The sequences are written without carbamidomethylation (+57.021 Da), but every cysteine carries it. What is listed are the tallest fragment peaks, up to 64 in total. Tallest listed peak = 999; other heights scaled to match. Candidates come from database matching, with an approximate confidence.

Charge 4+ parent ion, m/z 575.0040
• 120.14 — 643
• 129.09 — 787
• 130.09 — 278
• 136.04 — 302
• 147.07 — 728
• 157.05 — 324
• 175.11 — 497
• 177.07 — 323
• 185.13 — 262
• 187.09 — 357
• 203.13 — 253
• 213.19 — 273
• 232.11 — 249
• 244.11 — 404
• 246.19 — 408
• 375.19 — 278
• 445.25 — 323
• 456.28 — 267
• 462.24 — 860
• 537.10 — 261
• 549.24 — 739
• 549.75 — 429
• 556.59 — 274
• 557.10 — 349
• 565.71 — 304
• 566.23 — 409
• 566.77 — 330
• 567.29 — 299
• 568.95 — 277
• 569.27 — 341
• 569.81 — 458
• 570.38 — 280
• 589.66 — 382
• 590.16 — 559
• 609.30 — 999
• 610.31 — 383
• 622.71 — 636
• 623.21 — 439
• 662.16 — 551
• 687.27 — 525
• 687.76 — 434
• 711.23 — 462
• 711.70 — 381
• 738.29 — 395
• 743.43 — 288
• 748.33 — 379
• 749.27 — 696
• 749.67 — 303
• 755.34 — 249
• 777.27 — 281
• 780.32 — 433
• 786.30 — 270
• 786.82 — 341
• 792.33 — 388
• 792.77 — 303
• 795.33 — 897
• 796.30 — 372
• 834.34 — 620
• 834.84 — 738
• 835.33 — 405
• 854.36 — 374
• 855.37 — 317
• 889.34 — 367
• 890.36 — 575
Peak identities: 175.11 is y1 +R, 246.19 is y2 +A, 375.19 is y3 +E, 462.24 is y4 +S, 232.11 is y4 2+, 609.30 is y5 +F, 738.29 is y6 +E, 795.33 is y7 +G, 755.34 is b6, 854.36 is b7 +V, 456.28 is b8 2+ +G, 549.24 is b10 2+ +EG, 622.71 is b11 2+ +M[Oxidation], 687.27 is b12 2+ +E, 780.32 is b14 2+ +EG, 777.27 is y7-H2O, 120.14 is F immonium, 136.04 is Y immonium, 610.31 is y5 13C, 796.30 is y7 13C
Suggested sequence: AFVHHYVGEGM[Oxidation]EEGEFSEAR (99%)
Mods: oxidation on M11
Precursor mass error: +0.6 ppm
Explained intensity: 36%
Observed mass: 2295.987 Da
Residues the ladder does not order: A1-Y6, E9-G10

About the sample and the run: Proteolysis was carried out with trypsin. Precursors were fragmented using HCD; instrument: Orbitrap Fusion. Low-resolution MS/MS; allow 0.5 m/z on fragment masses.